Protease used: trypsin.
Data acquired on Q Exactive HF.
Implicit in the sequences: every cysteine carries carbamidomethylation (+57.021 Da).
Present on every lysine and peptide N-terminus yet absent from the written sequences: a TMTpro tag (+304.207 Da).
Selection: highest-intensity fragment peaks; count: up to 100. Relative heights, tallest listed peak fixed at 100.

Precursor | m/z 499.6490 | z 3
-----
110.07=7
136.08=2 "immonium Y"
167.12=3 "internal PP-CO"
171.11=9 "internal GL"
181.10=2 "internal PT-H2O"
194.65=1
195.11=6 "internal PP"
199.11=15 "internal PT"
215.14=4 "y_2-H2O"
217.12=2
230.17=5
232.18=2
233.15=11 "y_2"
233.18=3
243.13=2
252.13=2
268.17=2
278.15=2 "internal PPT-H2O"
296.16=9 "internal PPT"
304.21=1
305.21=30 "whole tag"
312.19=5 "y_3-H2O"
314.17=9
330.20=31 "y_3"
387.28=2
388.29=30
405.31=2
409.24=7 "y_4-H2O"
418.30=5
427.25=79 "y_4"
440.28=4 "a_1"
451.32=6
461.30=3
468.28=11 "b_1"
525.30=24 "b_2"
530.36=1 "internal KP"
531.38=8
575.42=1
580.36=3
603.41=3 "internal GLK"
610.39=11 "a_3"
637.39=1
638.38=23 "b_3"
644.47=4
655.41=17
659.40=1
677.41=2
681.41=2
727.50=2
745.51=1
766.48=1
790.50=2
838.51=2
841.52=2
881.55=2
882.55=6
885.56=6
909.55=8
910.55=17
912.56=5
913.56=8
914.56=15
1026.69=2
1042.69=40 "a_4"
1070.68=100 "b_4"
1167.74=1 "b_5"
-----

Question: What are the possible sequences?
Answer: YGLKPPTL
Estimated confidence: 0.99

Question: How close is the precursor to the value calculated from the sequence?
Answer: The expected m/z is 499.6493, making the error -0.5 ppm.

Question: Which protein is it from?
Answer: Mitochondrial import receptor subunit TOM70 (Tomm70, Q75Q39), residues 603 to 610.

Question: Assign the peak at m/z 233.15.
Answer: m/z: 233.15 | Ion: y_2 | Description: the last 2 residues (TL), charge 1+